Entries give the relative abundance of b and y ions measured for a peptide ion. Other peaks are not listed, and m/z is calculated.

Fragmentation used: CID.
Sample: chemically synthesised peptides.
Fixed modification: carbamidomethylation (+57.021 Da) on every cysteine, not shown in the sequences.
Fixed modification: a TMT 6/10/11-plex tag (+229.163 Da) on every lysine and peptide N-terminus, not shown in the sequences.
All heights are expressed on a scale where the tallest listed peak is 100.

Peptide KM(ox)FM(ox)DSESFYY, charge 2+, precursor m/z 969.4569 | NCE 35
572.30	33	b5(2+)
615.82	8	b6(2+)
680.34	17	b7(2+)
723.85	33	b8(2+)
797.39	67	b9(2+)
878.92	100	b10(2+)
1143.59	17	b5

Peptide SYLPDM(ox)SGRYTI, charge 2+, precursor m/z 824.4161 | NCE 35
317.20	6	b1
480.27	31	b2
528.24	1	y9(2+)
552.31	3	y4
584.79	2	y10(2+)
593.35	69	b3
609.34	5	y5
626.81	14	b9(2+)
666.32	2	y11(2+)
690.40	3	b4
696.37	4	y6
708.34	9	b10(2+)
758.87	19	b11(2+)
805.43	100	b5
843.40	73	y7
952.46	3	b6
958.43	1	y8
1039.50	2	b7
1055.48	49	y9
1096.52	2	b8
1168.57	6	y10
1252.62	1	b9
1331.63	7	y11

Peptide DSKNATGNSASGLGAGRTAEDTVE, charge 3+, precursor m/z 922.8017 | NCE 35
345.20	25	b1
452.27	8	b4(2+)
487.79	17	b5(2+)
489.23	4	y9(2+)
524.75	8	y10(2+)
538.31	21	b6(2+)
566.82	17	b7(2+)
592.25	4	y5
623.84	42	b8(2+)
667.36	46	b9(2+)
702.88	58	b10(2+)
717.35	12	y15(2+)
746.39	33	b11(2+)
774.90	100	b12(2+)
817.88	29	y17(2+)
831.45	92	b13(2+)
846.40	4	y18(2+)
859.96	58	b14(2+)
895.48	50	b15(2+)
896.92	8	y19(2+)
903.53	8	b4
974.57	4	b5
977.45	25	y9
989.46	4	y21(2+)
1002.04	12	b17(2+)
1048.49	12	y10
1052.56	8	b18(2+)
1075.61	8	b6
1088.08	12	b19(2+)
1105.51	54	y11
1132.64	17	b7
1152.60	17	b20(2+)
1210.11	42	b21(2+)
1211.60	38	y23(2+)
1218.60	12	y12
1246.68	8	b8
1260.64	50	b22(2+)
1275.62	21	y13
1310.17	8	b23(2+)
1362.65	25	y14
1433.69	12	y15
1520.72	4	y16
1691.78	4	y18

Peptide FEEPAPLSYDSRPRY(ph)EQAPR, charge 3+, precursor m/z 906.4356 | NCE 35
272.17	2	y2
343.21	1	y3
377.24	6	b1
471.27	10	y4
506.28	15	b2
548.75	1	y8(2+)
600.31	9	y5
626.80	1	y9(2+)
635.32	29	b3
670.32	100	y10(2+)
727.83	3	y11(2+)
732.38	2	b4
803.41	10	b5
809.36	3	y12(2+)
811.41	11	b12(2+)
843.34	4	y6
852.88	7	y13(2+)
859.93	100	b13(2+)
909.42	2	y14(2+)
937.98	2	b14(2+)
957.95	5	y15(2+)
993.47	25	y16(2+)
999.44	3	y7
1013.55	4	b7
1041.99	39	y17(2+)
1059.50	2	b15(2+)
1096.49	4	y8
1100.58	3	b8
1106.51	7	y18(2+)
1124.02	15	b16(2+)
1171.03	5	y19(2+)
1188.05	2	b17(2+)
1223.57	17	b18(2+)
1263.65	4	b9
1272.09	7	b19(2+)
1339.63	2	y10
1378.67	47	b10
1465.70	1	b11

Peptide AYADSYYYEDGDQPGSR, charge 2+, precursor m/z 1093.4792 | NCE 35
416.23	14	y4
464.27	14	b2
535.31	11	b3
544.28	97	y5
650.33	95	b4
659.31	1	y6
716.33	100	y7
737.37	13	b5
831.36	17	y8
900.43	24	b6
943.38	2	y16(2+)
960.40	10	y9
1063.49	30	b7
1123.47	16	y10
1226.56	14	b8
1286.53	19	y11
1355.60	17	b9
1449.59	8	y12
1470.63	100	b10
1527.65	3	b11
1536.62	70	y13
1642.67	88	b12
1651.65	11	y14
1722.69	7	y15
1770.73	18	b13
1885.75	10	y16

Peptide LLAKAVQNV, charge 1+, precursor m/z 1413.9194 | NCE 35
456.34	5	b2
527.38	6	b3
884.63	76	b4
887.55	16	y6
955.67	85	b5
958.59	15	y7
1054.74	100	b6
1071.67	32	y8
1182.80	85	b7
1296.84	82	b8

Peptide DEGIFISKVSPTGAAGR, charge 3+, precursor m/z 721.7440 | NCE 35
232.14	2	y2
303.18	2	y3
345.20	23	b1
374.21	3	y4
431.24	5	y5
474.24	20	b2
531.26	13	b3
532.28	9	y6
586.85	16	y10(2+)
629.34	41	y7
630.37	49	y11(2+)
644.35	31	b4
674.90	100	b8(2+)
686.91	24	y12(2+)
724.43	11	b9(2+)
760.44	27	y13(2+)
767.95	84	b10(2+)
791.41	33	b5
815.44	34	y9
816.47	20	b11(2+)
845.50	63	y15(2+)
867.00	6	b12(2+)
895.51	19	b13(2+)
904.50	22	b6
910.02	70	y16(2+)
931.03	35	b14(2+)
966.55	24	b15(2+)
991.53	8	b7
995.06	44	b16(2+)
1172.69	3	y10
1259.73	9	y11
1372.81	2	y12
1447.86	1	b9
1519.88	3	y13
1534.89	2	b10